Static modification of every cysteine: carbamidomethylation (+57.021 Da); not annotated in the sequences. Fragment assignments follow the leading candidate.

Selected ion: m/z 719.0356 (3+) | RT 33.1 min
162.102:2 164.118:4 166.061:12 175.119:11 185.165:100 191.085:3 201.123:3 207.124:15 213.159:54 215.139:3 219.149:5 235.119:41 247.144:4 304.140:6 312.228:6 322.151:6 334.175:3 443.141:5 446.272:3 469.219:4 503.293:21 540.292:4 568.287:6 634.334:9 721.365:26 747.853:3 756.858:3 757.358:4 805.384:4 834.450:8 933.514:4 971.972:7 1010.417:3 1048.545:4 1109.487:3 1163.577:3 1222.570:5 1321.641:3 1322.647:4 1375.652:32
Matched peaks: 175.119 is y1 | 446.272 is y4 | 503.293 is y5 | 634.334 is y6 | 721.365 is y7 | 834.450 is y8 | 933.514 is y9 | 1048.545 is y10 | 1163.577 is y11 | 1375.652 is y13 | 756.858 is y14++ | 805.384 is y15++ | 971.972 is y18++ | 213.159 is b2 | 312.228 is b3 | 1222.570 is b11 | 1321.641 is b12 | 747.853 is y14-H2O++ | 185.165 is a2 | 201.123 is internal IS | 207.124 is internal PH-CO | 215.139 is internal TI | 219.149 is internal VF-CO | 235.119 is internal PH | 247.144 is internal VF | 304.140 is internal SPH-H2O | 322.151 is internal SPH | 334.175 is internal VFS | 443.141 is internal PDDD | 469.219 is internal FSPH | 757.358 is y14++ isotope | 1322.647 is b12 isotope
Top candidate: VIVFSPHPDDDVISMGGTIR (99%)
Mods: none | Formula: C95H151N25O30S | Bonds covered: 14 of 19 | Measured neutral mass: 2154.085 Da | Residues whose order the peaks leave open: V1-I2, F4-S5, P8-D9, G17-I19

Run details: The peptides result from digestion with trypsin. The fragmentation method was HCD, and the measurements were made on Q Exactive.